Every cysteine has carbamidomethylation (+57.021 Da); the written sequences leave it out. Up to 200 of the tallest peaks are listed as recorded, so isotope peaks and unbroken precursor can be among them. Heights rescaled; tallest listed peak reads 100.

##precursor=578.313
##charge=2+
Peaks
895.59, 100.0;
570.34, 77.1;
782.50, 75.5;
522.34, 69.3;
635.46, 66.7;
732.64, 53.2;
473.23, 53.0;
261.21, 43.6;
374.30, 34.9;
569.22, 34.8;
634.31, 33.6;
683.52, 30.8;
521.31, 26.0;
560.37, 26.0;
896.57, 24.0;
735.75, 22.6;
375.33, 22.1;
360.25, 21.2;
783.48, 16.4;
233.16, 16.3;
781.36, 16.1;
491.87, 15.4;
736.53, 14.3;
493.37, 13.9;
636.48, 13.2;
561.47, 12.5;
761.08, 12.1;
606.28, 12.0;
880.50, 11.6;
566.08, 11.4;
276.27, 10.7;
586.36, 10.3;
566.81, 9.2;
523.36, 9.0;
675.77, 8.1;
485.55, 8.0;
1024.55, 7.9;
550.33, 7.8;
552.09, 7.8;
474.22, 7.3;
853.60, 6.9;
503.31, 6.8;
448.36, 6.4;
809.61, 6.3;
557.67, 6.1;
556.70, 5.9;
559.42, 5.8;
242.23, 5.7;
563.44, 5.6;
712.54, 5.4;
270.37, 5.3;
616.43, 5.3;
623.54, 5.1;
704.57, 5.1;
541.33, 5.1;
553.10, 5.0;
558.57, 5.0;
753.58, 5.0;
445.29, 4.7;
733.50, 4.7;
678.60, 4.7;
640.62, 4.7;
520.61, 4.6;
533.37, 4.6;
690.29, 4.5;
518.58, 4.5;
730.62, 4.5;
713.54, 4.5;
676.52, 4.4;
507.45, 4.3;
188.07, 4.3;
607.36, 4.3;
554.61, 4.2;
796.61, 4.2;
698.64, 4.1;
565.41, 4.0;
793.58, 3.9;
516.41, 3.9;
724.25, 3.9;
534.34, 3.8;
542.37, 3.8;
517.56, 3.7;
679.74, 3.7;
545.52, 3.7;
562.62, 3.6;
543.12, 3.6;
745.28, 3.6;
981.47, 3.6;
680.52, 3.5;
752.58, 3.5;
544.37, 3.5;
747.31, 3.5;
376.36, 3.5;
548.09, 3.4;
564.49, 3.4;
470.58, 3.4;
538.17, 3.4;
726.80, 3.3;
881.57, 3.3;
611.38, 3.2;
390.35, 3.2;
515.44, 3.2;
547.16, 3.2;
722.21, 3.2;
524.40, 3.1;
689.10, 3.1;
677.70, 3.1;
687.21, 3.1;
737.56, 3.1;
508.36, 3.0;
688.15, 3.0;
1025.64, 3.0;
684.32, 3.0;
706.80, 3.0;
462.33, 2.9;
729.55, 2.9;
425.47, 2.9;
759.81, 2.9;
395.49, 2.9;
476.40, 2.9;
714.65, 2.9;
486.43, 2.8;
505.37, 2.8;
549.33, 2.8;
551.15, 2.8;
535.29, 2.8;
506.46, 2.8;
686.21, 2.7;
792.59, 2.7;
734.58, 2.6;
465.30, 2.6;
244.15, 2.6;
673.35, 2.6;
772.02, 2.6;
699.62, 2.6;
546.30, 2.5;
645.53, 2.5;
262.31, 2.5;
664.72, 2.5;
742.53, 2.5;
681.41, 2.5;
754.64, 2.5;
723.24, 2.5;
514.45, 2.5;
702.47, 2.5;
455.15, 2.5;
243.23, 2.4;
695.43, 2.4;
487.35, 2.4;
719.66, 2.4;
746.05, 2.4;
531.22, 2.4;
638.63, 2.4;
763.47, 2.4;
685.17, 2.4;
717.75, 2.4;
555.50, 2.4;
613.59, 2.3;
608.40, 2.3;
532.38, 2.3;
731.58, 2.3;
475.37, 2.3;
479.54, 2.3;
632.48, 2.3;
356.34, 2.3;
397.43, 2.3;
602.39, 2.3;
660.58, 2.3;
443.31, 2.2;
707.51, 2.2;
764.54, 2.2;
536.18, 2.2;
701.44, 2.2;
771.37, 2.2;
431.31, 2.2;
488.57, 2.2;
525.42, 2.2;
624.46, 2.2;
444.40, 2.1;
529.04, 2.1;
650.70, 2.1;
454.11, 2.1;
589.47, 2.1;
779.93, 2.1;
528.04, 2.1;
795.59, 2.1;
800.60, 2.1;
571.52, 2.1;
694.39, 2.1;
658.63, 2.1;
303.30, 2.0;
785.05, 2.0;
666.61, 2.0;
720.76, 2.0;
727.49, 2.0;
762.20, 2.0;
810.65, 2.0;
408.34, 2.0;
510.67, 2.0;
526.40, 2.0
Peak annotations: 276.27 -> y2 +TR; 375.33 -> y3 +V; 522.34 -> y4 +F; 635.46 -> y5 +L; 782.50 -> y6 +F; 895.59 -> y7 +L; 261.21 -> b2 +ME; 374.30 -> b3 +L; 521.31 -> b4 +F; 634.31 -> b5 +L; 781.36 -> b6 +F; 880.50 -> b7 +V; 503.31 -> b4-H2O; 763.47 -> b6-H2O; 233.16 -> a2; 569.22 -> prec-H2O 2+; 376.36 -> y3 iso1; 523.36 -> y4 iso1; 636.48 -> y5 iso1; 783.48 -> y6 iso1; 881.57 -> b7 iso1; 896.57 -> y7 iso1
Sequences that fit:
* MELFLFVTR - firm
Elemental formula: C55H86N12O13S | Share of listed intensity explained: 40% | Cleavages seen: 6 of 8 | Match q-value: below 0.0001 | Observed mass: 1154.611 Da

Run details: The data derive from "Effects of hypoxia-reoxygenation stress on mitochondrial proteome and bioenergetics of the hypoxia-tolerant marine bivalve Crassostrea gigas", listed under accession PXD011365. Taxonomy: Magallana gigas. Sample conditions: material: gill mitochondria; extract: phosphoprotein-enriched mitochondrial proteins. The digest was prepared with trypsin. Expect fragment mass errors of up to 0.5 m/z.